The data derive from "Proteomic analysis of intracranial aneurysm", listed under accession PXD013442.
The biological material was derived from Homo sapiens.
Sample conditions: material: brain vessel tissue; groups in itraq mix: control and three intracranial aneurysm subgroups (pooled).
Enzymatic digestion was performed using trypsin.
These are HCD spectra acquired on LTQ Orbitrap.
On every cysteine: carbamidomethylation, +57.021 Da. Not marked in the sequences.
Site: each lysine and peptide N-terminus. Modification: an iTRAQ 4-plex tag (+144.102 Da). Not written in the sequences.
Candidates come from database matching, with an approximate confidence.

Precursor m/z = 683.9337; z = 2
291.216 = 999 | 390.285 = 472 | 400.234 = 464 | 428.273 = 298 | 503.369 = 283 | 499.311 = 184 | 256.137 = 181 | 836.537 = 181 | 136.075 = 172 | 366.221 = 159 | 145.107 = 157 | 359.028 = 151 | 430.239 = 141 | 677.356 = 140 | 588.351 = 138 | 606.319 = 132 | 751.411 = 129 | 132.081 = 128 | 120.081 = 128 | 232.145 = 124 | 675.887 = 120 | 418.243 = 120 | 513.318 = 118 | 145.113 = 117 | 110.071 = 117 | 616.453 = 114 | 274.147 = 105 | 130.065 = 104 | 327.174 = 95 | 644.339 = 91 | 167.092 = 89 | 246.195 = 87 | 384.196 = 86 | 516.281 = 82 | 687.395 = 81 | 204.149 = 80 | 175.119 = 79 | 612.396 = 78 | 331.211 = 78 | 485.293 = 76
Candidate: SVSIGYLLVK (near certain)
PTMs: only the fixed ones
Precursor mass error: +3.9 ppm
Cleavages seen: 9 of 9
Source protein: Collagen alpha-2(IV) chain (COL4A2, P08572)
Protein positions: 1485-1494
Protein's organism: Homo sapiens
Neutral mass: 1365.853 Da
Residues whose order the peaks leave open: none
Fragment annotation: 291.22 y1, 390.29 y2, 400.23 b3-H2O, 503.37 y3, 836.54 y6, 136.08 Y immonium, 588.35 b5, 751.41 b6, 232.15 b1, 418.24 b3, 513.32 b4-H2O, 616.45 y4, 204.15 a1, 331.21 b2